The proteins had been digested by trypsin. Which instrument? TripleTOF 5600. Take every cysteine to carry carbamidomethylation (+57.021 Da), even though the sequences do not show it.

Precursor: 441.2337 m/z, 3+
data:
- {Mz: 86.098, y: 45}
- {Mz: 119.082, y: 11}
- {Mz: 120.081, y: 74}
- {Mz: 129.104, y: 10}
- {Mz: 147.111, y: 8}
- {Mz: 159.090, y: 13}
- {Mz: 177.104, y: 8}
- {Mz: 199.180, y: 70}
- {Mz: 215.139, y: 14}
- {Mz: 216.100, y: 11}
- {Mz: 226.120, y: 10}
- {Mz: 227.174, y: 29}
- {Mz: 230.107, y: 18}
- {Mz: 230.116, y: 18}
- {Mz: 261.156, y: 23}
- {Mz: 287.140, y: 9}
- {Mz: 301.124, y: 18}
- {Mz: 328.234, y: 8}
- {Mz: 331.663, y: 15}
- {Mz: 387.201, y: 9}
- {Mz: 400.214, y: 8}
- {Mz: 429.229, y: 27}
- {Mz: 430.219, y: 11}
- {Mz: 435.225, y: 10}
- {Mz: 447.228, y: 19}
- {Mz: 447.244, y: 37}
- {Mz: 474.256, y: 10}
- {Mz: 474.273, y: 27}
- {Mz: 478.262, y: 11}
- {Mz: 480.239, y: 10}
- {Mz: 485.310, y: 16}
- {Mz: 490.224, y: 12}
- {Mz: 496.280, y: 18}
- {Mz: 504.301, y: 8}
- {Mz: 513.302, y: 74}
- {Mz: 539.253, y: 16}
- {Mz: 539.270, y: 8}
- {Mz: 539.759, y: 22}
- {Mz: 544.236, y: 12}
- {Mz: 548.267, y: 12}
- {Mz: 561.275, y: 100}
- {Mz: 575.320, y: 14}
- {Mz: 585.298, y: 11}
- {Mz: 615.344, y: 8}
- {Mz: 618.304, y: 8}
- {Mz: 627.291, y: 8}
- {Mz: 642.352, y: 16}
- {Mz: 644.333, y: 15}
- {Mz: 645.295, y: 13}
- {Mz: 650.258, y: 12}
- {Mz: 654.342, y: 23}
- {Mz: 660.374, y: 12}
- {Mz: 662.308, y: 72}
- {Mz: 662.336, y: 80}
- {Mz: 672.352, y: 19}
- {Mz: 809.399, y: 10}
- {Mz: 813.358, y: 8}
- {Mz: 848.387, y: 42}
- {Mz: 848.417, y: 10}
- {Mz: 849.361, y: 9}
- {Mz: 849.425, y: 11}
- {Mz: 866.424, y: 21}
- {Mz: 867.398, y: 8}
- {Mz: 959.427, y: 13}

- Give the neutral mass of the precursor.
  1320.679 Da, found by subtracting 1.00728 from the m/z and multiplying the difference by 3.

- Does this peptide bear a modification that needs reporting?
  Nope.

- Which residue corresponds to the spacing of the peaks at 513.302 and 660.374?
  It works out to 147.072, which fits phenylalanine (F) (residue mass 147.068).

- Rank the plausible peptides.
  LLTQGFTNWNK
Confidence: 0.99

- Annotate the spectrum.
  immonium L/I = 86.10, immonium F = 120.08, y1 = 147.11, immonium W = 159.09, a2 = 199.18, int. LT = 215.14, b2 = 227.17, y2 = 261.16, y5(2+) = 331.66, precursor-H2O(3+) = 435.23, y3 = 447.23, a5 = 485.31, b5-NH3 = 496.28, b5 = 513.30, y9-H2O(2+) = 539.25, y9-NH3(2+) = 539.76, y9(2+) = 548.27, y4 = 561.28, b6-H2O = 642.35, y5-NH3 = 645.30, b6 = 660.37, y5 = 662.34, y6 = 809.40, y7-H2O = 848.42, y7 = 866.42

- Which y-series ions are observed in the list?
  y1, y2, y3, y4, y5, y6, y7 and y9.